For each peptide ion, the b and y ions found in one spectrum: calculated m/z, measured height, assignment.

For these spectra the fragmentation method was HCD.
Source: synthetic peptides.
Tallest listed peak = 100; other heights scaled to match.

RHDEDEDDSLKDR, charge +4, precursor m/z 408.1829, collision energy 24
{"mz": 147.587, "int": 29} [b2++]
{"mz": 175.119, "int": 29} [y1]
{"mz": 205.101, "int": 69} [b3++]
{"mz": 209.624, "int": 9} [y3++]
{"mz": 266.166, "int": 14} [y4++]
{"mz": 269.622, "int": 51} [b4++]
{"mz": 290.146, "int": 39} [y2]
{"mz": 294.167, "int": 32} [b2]
{"mz": 309.682, "int": 91} [y5++]
{"mz": 327.136, "int": 39} [b5++]
{"mz": 367.196, "int": 55} [y6++]
{"mz": 391.657, "int": 17} [b6++]
{"mz": 409.194, "int": 38} [b3]
{"mz": 418.241, "int": 86} [y3]
{"mz": 424.709, "int": 37} [y7++]
{"mz": 449.170, "int": 53} [b7++]
{"mz": 485.871, "int": 13} [b12+++]
{"mz": 489.230, "int": 45} [y8++]
{"mz": 506.684, "int": 74} [b8++]
{"mz": 531.325, "int": 21} [y4]
{"mz": 538.237, "int": 18} [b4]
{"mz": 546.744, "int": 100} [y9++]
{"mz": 550.200, "int": 25} [b9++]
{"mz": 611.265, "int": 28} [y10++]
{"mz": 618.357, "int": 10} [y5]
{"mz": 653.264, "int": 18} [b5]
{"mz": 668.779, "int": 8} [y11++]
{"mz": 733.384, "int": 7} [y6]
{"mz": 782.306, "int": 5} [b6]
{"mz": 848.411, "int": 10} [y7]
{"mz": 977.453, "int": 4} [y8]
{"mz": 1012.360, "int": 6} [b8]

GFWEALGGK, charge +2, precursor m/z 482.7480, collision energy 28
{"mz": 147.113, "int": 11} [y1]
{"mz": 204.134, "int": 4} [y2]
{"mz": 205.097, "int": 19} [b2]
{"mz": 261.156, "int": 17} [y3]
{"mz": 374.240, "int": 8} [y4]
{"mz": 380.703, "int": 32} [y7++]
{"mz": 445.277, "int": 27} [y5]
{"mz": 454.237, "int": 5} [y8++]
{"mz": 574.320, "int": 53} [y6]
{"mz": 760.399, "int": 100} [y7]

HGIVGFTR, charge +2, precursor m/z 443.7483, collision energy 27
{"mz": 175.119, "int": 8} [y1]
{"mz": 195.088, "int": 48} [b2]
{"mz": 276.167, "int": 1} [y2]
{"mz": 290.166, "int": 13} [y5++]
{"mz": 308.172, "int": 24} [b3]
{"mz": 356.692, "int": 1} [b7++]
{"mz": 407.240, "int": 9} [b4]
{"mz": 423.235, "int": 2} [y3]
{"mz": 464.262, "int": 2} [b5]
{"mz": 480.257, "int": 21} [y4]
{"mz": 579.325, "int": 43} [y5]
{"mz": 611.330, "int": 4} [b6]
{"mz": 692.409, "int": 37} [y6]
{"mz": 712.378, "int": 2} [b7]
{"mz": 749.430, "int": 100} [y7]

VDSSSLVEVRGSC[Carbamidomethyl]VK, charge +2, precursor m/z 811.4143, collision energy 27
{"mz": 147.113, "int": 17} [y1]
{"mz": 215.103, "int": 4} [b2]
{"mz": 246.181, "int": 4} [y2]
{"mz": 302.135, "int": 2} [b3]
{"mz": 550.265, "int": 4} [y5]
{"mz": 589.283, "int": 13} [b6]
{"mz": 617.335, "int": 5} [y11++]
{"mz": 660.851, "int": 11} [y12++]
{"mz": 688.351, "int": 4} [b7]
{"mz": 688.827, "int": 4} [b13++]
{"mz": 704.367, "int": 100} [y13++]
{"mz": 706.366, "int": 15} [y6]
{"mz": 761.880, "int": 22} [y14++]
{"mz": 805.435, "int": 17} [y7]
{"mz": 817.394, "int": 5} [b8]
{"mz": 934.477, "int": 34} [y8]
{"mz": 1033.546, "int": 31} [y9]
{"mz": 1072.563, "int": 11} [b10]
{"mz": 1146.630, "int": 15} [y10]
{"mz": 1233.662, "int": 4} [y11]
{"mz": 1320.694, "int": 4} [y12]
{"mz": 1475.716, "int": 9} [b14]

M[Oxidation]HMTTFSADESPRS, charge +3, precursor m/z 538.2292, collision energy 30
{"mz": 106.050, "int": 9} [y1]
{"mz": 180.106, "int": 3} [y3++]
{"mz": 285.102, "int": 14} [b2]
{"mz": 345.656, "int": 3} [y6++]
{"mz": 359.204, "int": 34} [y3]
{"mz": 381.175, "int": 2} [y7++]
{"mz": 416.142, "int": 12} [b3]
{"mz": 426.673, "int": 9} [b7++]
{"mz": 446.236, "int": 73} [y4]
{"mz": 462.191, "int": 3} [b8++]
{"mz": 517.190, "int": 12} [b4]
{"mz": 519.705, "int": 2} [b9++]
{"mz": 575.278, "int": 60} [y5]
{"mz": 618.237, "int": 23} [b5]
{"mz": 690.305, "int": 100} [y6]
{"mz": 761.342, "int": 34} [y7]
{"mz": 765.306, "int": 20} [b6]
{"mz": 848.374, "int": 32} [y8]
{"mz": 852.338, "int": 9} [b7]
{"mz": 923.375, "int": 2} [b8]
{"mz": 1038.402, "int": 7} [b9]

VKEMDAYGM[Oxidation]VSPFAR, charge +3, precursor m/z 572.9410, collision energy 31
{"mz": 175.119, "int": 11} [y1]
{"mz": 228.171, "int": 7} [b2]
{"mz": 245.642, "int": 19} [y4++]
{"mz": 246.156, "int": 3} [y2]
{"mz": 289.158, "int": 7} [y5++]
{"mz": 357.213, "int": 3} [b3]
{"mz": 393.224, "int": 7} [y3]
{"mz": 412.210, "int": 2} [y7++]
{"mz": 447.705, "int": 5} [b8++]
{"mz": 488.254, "int": 2} [b4]
{"mz": 490.277, "int": 100} [y4]
{"mz": 521.223, "int": 8} [b9++]
{"mz": 522.253, "int": 1} [y9++]
{"mz": 577.309, "int": 84} [y5]
{"mz": 603.281, "int": 4} [b5]
{"mz": 614.273, "int": 3} [b11++]
{"mz": 674.318, "int": 10} [b6]
{"mz": 676.378, "int": 46} [y6]
{"mz": 809.374, "int": 2} [y14++]
{"mz": 823.413, "int": 4} [y7]
{"mz": 837.381, "int": 6} [b7]
{"mz": 880.435, "int": 9} [y8]
{"mz": 894.403, "int": 24} [b8]
{"mz": 1041.438, "int": 15} [b9]
{"mz": 1043.498, "int": 3} [y9]
{"mz": 1140.506, "int": 2} [b10]
{"mz": 1229.562, "int": 1} [y11]

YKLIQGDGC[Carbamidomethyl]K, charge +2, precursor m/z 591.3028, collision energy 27
{"mz": 147.113, "int": 8} [y1]
{"mz": 292.166, "int": 82} [b2]
{"mz": 307.143, "int": 4} [y2]
{"mz": 332.640, "int": 1} [y6++]
{"mz": 364.165, "int": 31} [y3]
{"mz": 389.182, "int": 1} [y7++]
{"mz": 405.250, "int": 37} [b3]
{"mz": 445.724, "int": 1} [y8++]
{"mz": 479.192, "int": 3} [y4]
{"mz": 509.771, "int": 45} [y9++]
{"mz": 518.334, "int": 15} [b4]
{"mz": 536.213, "int": 35} [y5]
{"mz": 646.392, "int": 6} [b5]
{"mz": 664.272, "int": 36} [y6]
{"mz": 703.414, "int": 1} [b6]
{"mz": 777.356, "int": 50} [y7]
{"mz": 818.441, "int": 9} [b7]
{"mz": 875.462, "int": 1} [b8]
{"mz": 890.440, "int": 100} [y8]
{"mz": 1018.535, "int": 2} [y9]
{"mz": 1035.493, "int": 3} [b9]

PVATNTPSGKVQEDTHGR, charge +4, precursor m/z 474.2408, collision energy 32
{"mz": 175.119, "int": 8} [y1]
{"mz": 185.103, "int": 3} [y3++]
{"mz": 197.128, "int": 16} [b2]
{"mz": 232.140, "int": 8} [y2]
{"mz": 235.627, "int": 16} [y4++]
{"mz": 268.166, "int": 14} [b3]
{"mz": 293.141, "int": 1} [y5++]
{"mz": 369.213, "int": 18} [b4]
{"mz": 376.191, "int": 1} [y10+++]
{"mz": 421.691, "int": 2} [y7++]
{"mz": 437.553, "int": 44} [y12+++]
{"mz": 470.247, "int": 24} [y4]
{"mz": 471.225, "int": 10} [y8++]
{"mz": 471.236, "int": 10} [y13+++]
{"mz": 483.256, "int": 21} [b5]
{"mz": 535.273, "int": 7} [y9++]
{"mz": 554.941, "int": 3} [b16+++]
{"mz": 563.784, "int": 18} [y10++]
{"mz": 566.612, "int": 3} [y16+++]
{"mz": 584.304, "int": 5} [b6]
{"mz": 585.274, "int": 11} [y5]
{"mz": 607.300, "int": 39} [y11++]
{"mz": 655.826, "int": 100} [y12++]
{"mz": 706.350, "int": 9} [y13++]
{"mz": 714.317, "int": 8} [y6]
{"mz": 763.371, "int": 6} [y14++]
{"mz": 763.378, "int": 6} [b15++]
{"mz": 842.375, "int": 12} [y7]
{"mz": 941.444, "int": 12} [y8]

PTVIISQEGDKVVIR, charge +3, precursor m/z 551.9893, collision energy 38
{"mz": 175.119, "int": 39} [y1]
{"mz": 199.108, "int": 57} [b2]
{"mz": 288.203, "int": 13} [y2]
{"mz": 298.176, "int": 33} [b3]
{"mz": 307.721, "int": 6} [y5++]
{"mz": 387.271, "int": 31} [y3]
{"mz": 393.745, "int": 7} [y7++]
{"mz": 411.260, "int": 19} [b4]
{"mz": 458.267, "int": 5} [y8++]
{"mz": 486.340, "int": 29} [y4]
{"mz": 522.296, "int": 11} [y9++]
{"mz": 524.344, "int": 4} [b5]
{"mz": 565.812, "int": 95} [y10++]
{"mz": 614.435, "int": 49} [y5]
{"mz": 622.354, "int": 51} [y11++]
{"mz": 678.896, "int": 28} [y12++]
{"mz": 728.430, "int": 11} [y13++]
{"mz": 729.462, "int": 12} [y6]
{"mz": 778.954, "int": 10} [y14++]
{"mz": 786.483, "int": 67} [y7]
{"mz": 915.526, "int": 61} [y8]
{"mz": 1043.584, "int": 20} [y9]
{"mz": 1130.616, "int": 100} [y10]
{"mz": 1243.700, "int": 37} [y11]
{"mz": 1356.785, "int": 8} [y12]

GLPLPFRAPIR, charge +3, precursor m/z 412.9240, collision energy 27
{"mz": 171.113, "int": 5} [b2]
{"mz": 175.119, "int": 4} [y1]
{"mz": 193.132, "int": 1} [y3++]
{"mz": 268.166, "int": 1} [b3]
{"mz": 288.203, "int": 1} [y2]
{"mz": 306.701, "int": 1} [y5++]
{"mz": 380.235, "int": 1} [y6++]
{"mz": 385.256, "int": 1} [y3]
{"mz": 428.761, "int": 72} [y7++]
{"mz": 456.293, "int": 1} [y4]
{"mz": 485.303, "int": 11} [y8++]
{"mz": 533.830, "int": 100} [y9++]
{"mz": 612.394, "int": 1} [y5]
{"mz": 856.515, "int": 1} [y7]

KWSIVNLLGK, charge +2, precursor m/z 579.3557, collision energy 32
{"mz": 147.113, "int": 13} [y1]
{"mz": 204.134, "int": 49} [y2]
{"mz": 315.182, "int": 15} [b2]
{"mz": 317.218, "int": 17} [y3]
{"mz": 364.708, "int": 2} [b6++]
{"mz": 402.214, "int": 4} [b3]
{"mz": 421.250, "int": 2} [b7++]
{"mz": 430.302, "int": 9} [y4]
{"mz": 506.303, "int": 1} [b9++]
{"mz": 515.298, "int": 7} [b4]
{"mz": 515.308, "int": 7} [y9++]
{"mz": 544.345, "int": 16} [y5]
{"mz": 614.366, "int": 5} [b5]
{"mz": 643.414, "int": 22} [y6]
{"mz": 728.409, "int": 12} [b6]
{"mz": 756.498, "int": 15} [y7]
{"mz": 841.493, "int": 15} [b7]
{"mz": 843.530, "int": 100} [y8]
{"mz": 954.577, "int": 9} [b8]
{"mz": 1011.599, "int": 8} [b9]
{"mz": 1029.609, "int": 80} [y9]

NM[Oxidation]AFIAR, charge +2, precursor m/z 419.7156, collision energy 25
{"mz": 175.119, "int": 6} [y1]
{"mz": 246.156, "int": 19} [y2]
{"mz": 253.658, "int": 1} [y4++]
{"mz": 262.086, "int": 34} [b2]
{"mz": 333.123, "int": 9} [b3]
{"mz": 359.240, "int": 23} [y3]
{"mz": 362.694, "int": 8} [y6++]
{"mz": 480.191, "int": 2} [b4]
{"mz": 506.309, "int": 69} [y4]
{"mz": 577.346, "int": 100} [y5]
{"mz": 593.275, "int": 1} [b5]
{"mz": 724.381, "int": 4} [y6]

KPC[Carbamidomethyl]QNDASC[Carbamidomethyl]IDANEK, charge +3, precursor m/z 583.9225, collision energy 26
{"mz": 147.113, "int": 10} [y1]
{"mz": 226.155, "int": 7} [b2]
{"mz": 345.177, "int": 11} [y6++]
{"mz": 372.161, "int": 36} [b6++]
{"mz": 390.198, "int": 11} [y3]
{"mz": 407.679, "int": 29} [b7++]
{"mz": 425.192, "int": 10} [y7++]
{"mz": 451.195, "int": 9} [b8++]
{"mz": 461.235, "int": 19} [y4]
{"mz": 468.708, "int": 11} [y8++]
{"mz": 531.211, "int": 7} [b9++]
{"mz": 576.262, "int": 100} [y5]
{"mz": 628.287, "int": 9} [b5]
{"mz": 689.346, "int": 88} [y6]
{"mz": 743.314, "int": 29} [b6]
{"mz": 762.806, "int": 7} [y13++]
{"mz": 814.351, "int": 20} [b7]
{"mz": 849.377, "int": 38} [y7]
{"mz": 901.383, "int": 10} [b8]
{"mz": 936.409, "int": 47} [y8]
{"mz": 1061.414, "int": 21} [b9]